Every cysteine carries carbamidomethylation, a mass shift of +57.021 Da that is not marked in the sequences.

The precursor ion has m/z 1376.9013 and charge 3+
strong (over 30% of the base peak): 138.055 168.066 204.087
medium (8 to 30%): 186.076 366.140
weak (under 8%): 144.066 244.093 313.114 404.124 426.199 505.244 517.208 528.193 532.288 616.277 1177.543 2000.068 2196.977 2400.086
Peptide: DQCIVDDITYNVNDTFHK, glycosylated (about 1931 Da of glycan, composition uncertain), taking the precursor as the M+1 isotope peak
Chance of being right: 90%
Explained peaks:
- HexNAc fragment, 138.055
- HexNAc, 204.087
- HexNAc-2H2O, 168.066
- HexHexNAc, 366.140
- HexNAc-H2O, 186.076
- HexNAc fragment, 144.066
- Hex2HexNAc, 528.193
- b3, 404.124
- b4, 517.208
- Y1, 2400.086
- b5, 616.277
- b2, 244.093
- y4, 532.288
- Y0, 2196.977

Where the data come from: The origin of the sample is Equus caballus. Peptides were generated by digestion with trypsin. Which instrument? Q Exactive.